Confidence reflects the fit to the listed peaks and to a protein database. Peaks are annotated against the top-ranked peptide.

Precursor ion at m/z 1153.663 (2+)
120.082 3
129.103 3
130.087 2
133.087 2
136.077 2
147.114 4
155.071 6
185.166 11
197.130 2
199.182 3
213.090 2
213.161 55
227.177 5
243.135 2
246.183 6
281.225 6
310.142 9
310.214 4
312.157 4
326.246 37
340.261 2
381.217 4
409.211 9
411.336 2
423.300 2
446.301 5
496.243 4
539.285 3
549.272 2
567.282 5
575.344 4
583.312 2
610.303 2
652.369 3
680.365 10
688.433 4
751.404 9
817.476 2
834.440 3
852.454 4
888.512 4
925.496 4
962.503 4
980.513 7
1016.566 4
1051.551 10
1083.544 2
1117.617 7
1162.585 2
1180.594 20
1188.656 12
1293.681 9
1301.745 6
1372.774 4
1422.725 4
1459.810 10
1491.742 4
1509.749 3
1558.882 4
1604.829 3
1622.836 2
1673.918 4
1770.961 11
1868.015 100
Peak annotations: 129.103 = y1-H2O, 130.087 = y1-NH3, 147.114 = y1, 185.166 = a2, 199.182 = int. LL-CO, 213.090 = int. PD, 213.161 = b2, 227.177 = int. LL, 243.135 = int. EI, 246.183 = y2, 310.142 = int. PPD, 312.157 = int. PDV, 326.246 = b3, 340.261 = int. LLL, 409.211 = int. PPDV, 446.301 = y4, 496.243 = int. PPDVS, 567.282 = int. PPDVSA, 575.344 = y5, 583.312 = int. PDVSAL, 688.433 = y6, 817.476 = y7, 888.512 = y8, 1016.566 = y9, 1117.617 = y10, 1188.656 = y11, 1301.745 = y12, 1372.774 = y13, 1459.810 = y14, 1558.882 = y15, 1673.918 = y16, 1770.961 = y17, 1868.015 = y18
Putative peptide: VLLLPPDVSALATQAEIESIVK, near certain
PTMs: none; Formula: C105H180N24O33; Bonds covered: 19 of 21; From protein: Reticulon-4 (RTN4, Q9NQC3); Location: 948-969; Taxon: Homo sapiens; Neutral mass: 2305.311 Da; Order not fixed by the main ion series: V1-L2, S19-I20

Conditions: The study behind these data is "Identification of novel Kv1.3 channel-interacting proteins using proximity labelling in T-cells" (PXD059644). Sample organism: Homo sapiens. Proximity-labelling proteomics to find proteins interacting with the Kv1.3 potassium channel in Jurkat T cells. TurboID was fused to the N or C terminus of Kv1.3, or to a C-terminal fusion lacking the PDZ-binding motif, and stably expressed. Biotinylated proteins (streptavidin pull-down) and whole-cell proteomes were compared with untransduced control cells (n=3 per group). Conditions of this sample: strain: Jurkat clone E6-1; material: cells; medium: RPMI-1640 with 10% FBS. Enzymatic digestion was performed using trypsin. For these measurements the instrument was Q Exactive. Processing: isotope clusters collapsed and converted to charge 1; other peaks left as measured.